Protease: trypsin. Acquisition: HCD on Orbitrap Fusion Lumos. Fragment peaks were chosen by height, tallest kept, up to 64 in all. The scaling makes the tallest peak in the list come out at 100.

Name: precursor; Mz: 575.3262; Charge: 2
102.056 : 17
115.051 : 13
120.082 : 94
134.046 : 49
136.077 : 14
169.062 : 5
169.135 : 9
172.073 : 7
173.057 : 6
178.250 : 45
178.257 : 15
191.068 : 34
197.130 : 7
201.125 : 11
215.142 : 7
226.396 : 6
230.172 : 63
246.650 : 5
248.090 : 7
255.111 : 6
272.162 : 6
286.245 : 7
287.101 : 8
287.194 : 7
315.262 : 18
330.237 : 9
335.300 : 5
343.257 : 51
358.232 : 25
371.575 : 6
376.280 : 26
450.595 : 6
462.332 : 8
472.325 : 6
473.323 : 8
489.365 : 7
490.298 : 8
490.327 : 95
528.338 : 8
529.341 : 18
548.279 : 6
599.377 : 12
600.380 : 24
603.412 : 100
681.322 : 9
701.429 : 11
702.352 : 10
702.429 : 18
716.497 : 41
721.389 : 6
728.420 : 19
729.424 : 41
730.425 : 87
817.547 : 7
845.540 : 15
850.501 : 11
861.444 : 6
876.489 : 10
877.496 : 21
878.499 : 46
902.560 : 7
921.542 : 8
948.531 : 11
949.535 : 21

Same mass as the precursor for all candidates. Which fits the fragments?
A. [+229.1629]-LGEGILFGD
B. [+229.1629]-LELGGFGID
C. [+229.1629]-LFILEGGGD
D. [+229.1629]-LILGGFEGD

Which one? C, [+229.1629]-LFILEGGGD. For the b and y ions, the match counts are 3 for A, 2 for B, 9 for C and 3 for D.

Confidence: high, 99%
Annotation: 102.056 -> imm. E, 115.051 -> internal-GG, 120.082 -> imm. F, 134.046 -> y1, 172.073 -> internal-GGG, 173.057 -> y2-H2O, 191.068 -> y2, 230.172 -> cleaved tag, 248.090 -> y3, 287.101 -> y4-H2O, 315.262 -> a1, 343.257 -> b1, 462.332 -> a2, 490.327 -> b2, 603.412 -> b3, 716.497 -> b4, 817.547 -> a5, 845.540 -> b5, 902.560 -> b6